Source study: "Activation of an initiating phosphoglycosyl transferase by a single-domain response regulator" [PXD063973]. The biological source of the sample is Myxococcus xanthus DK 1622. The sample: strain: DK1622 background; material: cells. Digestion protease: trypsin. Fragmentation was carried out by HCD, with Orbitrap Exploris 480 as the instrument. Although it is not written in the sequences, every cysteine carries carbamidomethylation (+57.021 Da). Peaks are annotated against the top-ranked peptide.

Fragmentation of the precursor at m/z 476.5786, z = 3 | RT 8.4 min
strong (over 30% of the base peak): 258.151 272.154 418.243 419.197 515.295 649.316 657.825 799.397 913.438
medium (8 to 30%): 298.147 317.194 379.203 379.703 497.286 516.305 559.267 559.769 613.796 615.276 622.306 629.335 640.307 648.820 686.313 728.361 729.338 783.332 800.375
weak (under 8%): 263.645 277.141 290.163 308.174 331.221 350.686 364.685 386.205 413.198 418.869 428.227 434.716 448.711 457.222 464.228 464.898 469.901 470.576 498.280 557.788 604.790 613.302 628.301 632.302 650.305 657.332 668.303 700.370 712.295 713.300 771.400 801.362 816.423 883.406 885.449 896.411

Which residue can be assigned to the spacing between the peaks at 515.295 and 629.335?
With a residue mass of 114.043, asparagine (N) matches the gap of 114.040.

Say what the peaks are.
- 317.194: y3 +AAR
- 418.243: y4 +T
- 515.295: y5 +P
- 258.151: y5++
- 629.335: y6 +N
- 700.370: y7 +A
- 557.788: y10++ +REE
- 622.306: y11++ +E
- 657.825: y12++ +A
- 728.361: b6
- 364.685: b6++
- 799.397: b7 +A
- 913.438: b8 +N
- 457.222: b8++
- 497.286: y5-H2O
- 613.302: y11-H2O++
- 613.796: y11-NH3++
- 648.820: y12-H2O++
- 649.316: y12-NH3++
- 896.411: b8-NH3
- 448.711: b8-NH3++
- 771.400: a7
- 885.449: a8
- 470.576: parent-H2O+++

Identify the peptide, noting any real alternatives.
IAEREEANPTAAR
Confidence: high, 99%

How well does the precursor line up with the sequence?
The mass error is -1.7 ppm, as the calculated m/z is 476.5794.

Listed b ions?
b6, b7 and b8.